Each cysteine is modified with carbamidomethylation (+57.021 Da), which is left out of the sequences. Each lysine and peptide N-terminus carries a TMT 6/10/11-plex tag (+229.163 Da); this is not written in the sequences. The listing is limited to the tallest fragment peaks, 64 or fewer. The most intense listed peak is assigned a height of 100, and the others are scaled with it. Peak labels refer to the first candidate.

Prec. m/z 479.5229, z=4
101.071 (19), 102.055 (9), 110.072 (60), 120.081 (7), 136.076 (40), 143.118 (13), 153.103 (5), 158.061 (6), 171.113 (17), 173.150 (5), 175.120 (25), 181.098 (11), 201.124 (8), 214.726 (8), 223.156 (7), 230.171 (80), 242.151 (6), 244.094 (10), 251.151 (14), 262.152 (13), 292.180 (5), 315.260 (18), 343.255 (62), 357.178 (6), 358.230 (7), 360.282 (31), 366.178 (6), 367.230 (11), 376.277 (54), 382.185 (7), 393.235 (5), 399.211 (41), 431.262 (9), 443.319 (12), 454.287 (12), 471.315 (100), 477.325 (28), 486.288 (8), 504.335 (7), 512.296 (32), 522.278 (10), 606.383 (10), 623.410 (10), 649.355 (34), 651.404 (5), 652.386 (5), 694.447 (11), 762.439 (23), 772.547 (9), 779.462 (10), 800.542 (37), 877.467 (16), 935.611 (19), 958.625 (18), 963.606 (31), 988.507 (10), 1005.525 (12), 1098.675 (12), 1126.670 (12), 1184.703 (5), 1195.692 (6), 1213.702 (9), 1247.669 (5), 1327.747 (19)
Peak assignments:
175.120: y1 +R
262.152: y2 +S
399.211: y3 +H
512.296: y4 +I
649.355: y5 +H
762.439: y6 +L
877.467: y7 +D
1005.525: y8 +Q
343.255: b1 +L
471.315: b2 +Q
382.185: y3-NH3
988.507: y8-NH3
454.287: b2-NH3
651.404: b4-H2O
652.386: b4-NH3
779.462: b6-H2O
315.260: a1
443.319: a2
143.118: internal GL-CO
171.113: internal GL
223.156: internal LH-CO
242.151: internal LQ
244.094: internal QD
251.151: internal LH
357.178: internal LQD
366.178: internal DLH
101.071: Q immonium
110.072: H immonium
230.171: whole tag
Top hit: LQPTAGLQDLHIHSR
Reliability: near certain, 99%
PTMs: only the fixed ones; Formula: C81[13C]4H140N25[15N]O24; Mass error: -0.7 ppm; Matched intensity: 58%; Bond coverage: 10 of 14; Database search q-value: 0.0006; From protein: Adhesion G-protein coupled receptor G1 (ADGRG1, Q9Y653); Protein positions: 240-254; Species: Homo sapiens

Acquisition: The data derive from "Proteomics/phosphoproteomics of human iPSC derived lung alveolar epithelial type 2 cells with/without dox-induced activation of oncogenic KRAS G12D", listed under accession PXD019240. The sample analysed here came from Homo sapiens. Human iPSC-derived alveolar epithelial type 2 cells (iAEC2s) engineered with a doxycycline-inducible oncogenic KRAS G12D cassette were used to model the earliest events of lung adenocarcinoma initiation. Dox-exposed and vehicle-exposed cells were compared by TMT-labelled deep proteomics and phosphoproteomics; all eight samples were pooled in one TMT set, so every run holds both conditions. Sample details: strain: iPSC line with NKX2-1 GFP and SFTPC tdTomato reporters; material: iPSC-derived alveolar epithelial type 2 cells; genotype: doxycycline-inducible KRAS G12D in AAVS1; extract: whole proteome; tmt mix: doxycycline vs vehicle. Protein cleavage by trypsin. The instrument in this experiment was Q Exactive HF-X. The peak lists were processed by MaxQuant, which moves fragments of known charge to their 1+ m/z.